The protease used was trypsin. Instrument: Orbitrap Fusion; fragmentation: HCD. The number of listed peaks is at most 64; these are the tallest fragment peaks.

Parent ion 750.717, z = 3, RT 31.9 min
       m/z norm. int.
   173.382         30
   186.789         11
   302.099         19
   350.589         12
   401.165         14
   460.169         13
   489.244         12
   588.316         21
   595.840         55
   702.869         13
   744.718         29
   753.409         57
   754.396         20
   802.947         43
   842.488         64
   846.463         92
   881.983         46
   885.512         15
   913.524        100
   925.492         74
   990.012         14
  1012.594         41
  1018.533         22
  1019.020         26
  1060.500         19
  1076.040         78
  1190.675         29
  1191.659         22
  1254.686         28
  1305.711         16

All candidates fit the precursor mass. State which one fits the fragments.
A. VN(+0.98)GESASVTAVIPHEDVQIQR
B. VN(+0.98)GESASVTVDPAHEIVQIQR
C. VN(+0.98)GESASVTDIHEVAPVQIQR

Answer: B
Totals of matched b and y ions: 9 for A, 14 for B and 9 for C.

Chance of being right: 98%
Assigned peaks: y7 at 885.51, y10 +PAH at 1190.68, y10++ at 595.84, y11 +D at 1305.71, y13++ +TV at 753.41, y14++ +V at 802.95, y15++ +S at 846.46, y16++ +A at 881.98, y17++ +S at 925.49, y18++ +E at 990.01, y19++ +G at 1018.53, y20++ +N(+0.98) at 1076.04, b4 at 401.17, b11 at 1060.50, precursor-H2O+++ at 744.72, int N(+0.98)GE at 302.10